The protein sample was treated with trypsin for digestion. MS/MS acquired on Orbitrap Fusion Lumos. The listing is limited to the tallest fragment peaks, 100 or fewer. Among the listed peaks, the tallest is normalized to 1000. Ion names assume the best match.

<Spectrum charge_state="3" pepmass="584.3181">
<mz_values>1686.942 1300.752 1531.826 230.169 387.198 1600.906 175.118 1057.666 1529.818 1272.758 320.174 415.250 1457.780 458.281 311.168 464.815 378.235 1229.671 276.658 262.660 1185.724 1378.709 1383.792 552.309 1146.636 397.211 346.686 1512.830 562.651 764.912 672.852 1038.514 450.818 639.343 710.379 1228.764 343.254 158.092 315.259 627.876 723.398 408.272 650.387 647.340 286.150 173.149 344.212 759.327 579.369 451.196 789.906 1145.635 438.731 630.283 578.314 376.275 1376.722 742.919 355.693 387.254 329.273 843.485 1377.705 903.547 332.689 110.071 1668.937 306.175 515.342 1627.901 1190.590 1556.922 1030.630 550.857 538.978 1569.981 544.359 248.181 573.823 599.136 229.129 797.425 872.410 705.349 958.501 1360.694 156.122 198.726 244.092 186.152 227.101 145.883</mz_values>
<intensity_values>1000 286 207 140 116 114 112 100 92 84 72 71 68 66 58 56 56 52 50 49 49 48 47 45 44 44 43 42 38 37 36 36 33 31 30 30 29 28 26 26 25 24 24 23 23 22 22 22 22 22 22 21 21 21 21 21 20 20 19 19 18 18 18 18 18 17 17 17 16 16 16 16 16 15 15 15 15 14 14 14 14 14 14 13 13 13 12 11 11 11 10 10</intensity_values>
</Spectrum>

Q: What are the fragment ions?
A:
175.118	y1 +R
451.196	y3 +M[+15.9949]E
647.340	y8^2+
343.254	b1 +[+229.1629]-I
458.281	b2 +D
408.272	b3^2+ +K[+229.1629]
464.815	b4^2+ +L
1057.666	b5 +E
1185.724	b6 +Q
1300.752	b7 +D
158.092	y1-NH3
286.150	y2-H2O
387.198	y3-CH4SO
630.283	y5-CH4SO
759.327	y6-CH4SO
872.410	y7-CH4SO
1229.671	y8-CH4SO
1383.792	b8-CH4SO
1512.830	b9-CH4SO
315.259	a1
1272.758	a7
578.314	p-H2O^3+
230.169	whole tag

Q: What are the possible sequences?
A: [+229.1629]-IDK[+229.1629]LEQDM[+15.9949]ER
ID confidence: 0.99